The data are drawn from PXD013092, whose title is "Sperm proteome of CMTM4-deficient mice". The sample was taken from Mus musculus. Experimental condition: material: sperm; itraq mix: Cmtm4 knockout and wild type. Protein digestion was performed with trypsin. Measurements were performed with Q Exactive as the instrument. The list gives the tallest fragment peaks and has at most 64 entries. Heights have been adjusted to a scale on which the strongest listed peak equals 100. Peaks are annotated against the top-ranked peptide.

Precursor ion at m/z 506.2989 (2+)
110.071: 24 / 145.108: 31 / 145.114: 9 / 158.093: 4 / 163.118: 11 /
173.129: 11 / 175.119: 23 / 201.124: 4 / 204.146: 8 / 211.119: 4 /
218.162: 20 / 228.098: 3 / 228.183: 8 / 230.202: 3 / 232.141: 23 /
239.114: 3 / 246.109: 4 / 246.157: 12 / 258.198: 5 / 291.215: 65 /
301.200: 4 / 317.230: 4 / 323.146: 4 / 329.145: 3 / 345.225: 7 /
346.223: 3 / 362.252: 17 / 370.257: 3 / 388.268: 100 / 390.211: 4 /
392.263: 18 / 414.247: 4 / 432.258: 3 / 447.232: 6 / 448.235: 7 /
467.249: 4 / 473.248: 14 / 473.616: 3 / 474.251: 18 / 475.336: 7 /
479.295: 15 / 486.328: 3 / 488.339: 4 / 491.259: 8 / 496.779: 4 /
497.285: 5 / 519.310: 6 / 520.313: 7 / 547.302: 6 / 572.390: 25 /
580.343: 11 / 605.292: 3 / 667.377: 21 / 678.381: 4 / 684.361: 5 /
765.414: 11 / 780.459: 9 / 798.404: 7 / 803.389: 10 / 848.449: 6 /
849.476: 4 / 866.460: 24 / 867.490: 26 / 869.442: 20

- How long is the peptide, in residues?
  A total of 7 residues.

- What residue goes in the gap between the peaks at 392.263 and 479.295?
  Measured gap 87.032 versus residue mass 87.032: a match to serine (S).

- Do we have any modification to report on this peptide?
  Yes. What should be reported: an iTRAQ 4-plex tag on the N-terminus and an iTRAQ 4-plex tag on K7.

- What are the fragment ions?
  291.215 y1+, 392.263 y2+, 479.295 y3+, 580.343 y4+, 667.377 y5+, 780.459 y6+, 232.141 b1+, 345.225 b2+, 432.258 b3+, 414.247 b3-H2O+, 204.146 a1+, 317.230 a2+, 145.108 whole tag

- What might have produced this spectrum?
  - (itraq4)-SISTSTK(itraq4), probability 0.99

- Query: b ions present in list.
  b1, b2 and b3.

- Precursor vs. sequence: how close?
  Calculated m/z 506.2999 implies an error of -1.9 ppm.

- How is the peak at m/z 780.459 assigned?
  The m/z 780.459 peak is y6+, meaning the last 6 residues (ISTSTK), charge 1+.